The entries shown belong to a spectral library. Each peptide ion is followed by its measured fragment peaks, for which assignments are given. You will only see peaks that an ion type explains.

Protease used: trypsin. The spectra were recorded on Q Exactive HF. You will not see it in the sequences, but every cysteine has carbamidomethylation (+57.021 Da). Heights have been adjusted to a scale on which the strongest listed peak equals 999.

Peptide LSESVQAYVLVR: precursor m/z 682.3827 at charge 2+
136.0760  726 <imm. Y>, 158.0924  175 <y1-NH3>, 173.1293  428 <a2>, 175.1189  715 <y1>, 183.1135  226 <b2-H2O>, 201.1237  276 <b2>, 304.1143  187 <int(SES)>, 312.1577  233 <b3-H2O>,
399.1878  158 <b4-H2O>, 649.4044  328 <y5>, 720.4384  575 <y6>, 848.5027  999 <y7>, 947.5693  392 <y8>, 1034.6118  581 <y9>, 1163.6364  245 <y10>, 1250.6831  238 <y11>
Conf.: secure

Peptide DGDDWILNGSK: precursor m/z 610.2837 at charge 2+
129.1021  892 <y1-H2O>, 145.0610  195 <a2>, 147.1130  162 <y1>, 159.0917  999 <imm. W>, 173.0552  319 <b2>, 288.0825  232 <b3>, 291.1657  227 <y3>, 403.1093  161 <b4>,
405.2103  384 <y4>, 518.2921  672 <y5>, 631.3796  598 <y6>, 817.4603  341 <y7>, 932.4814  143 <y8>
Conf.: secure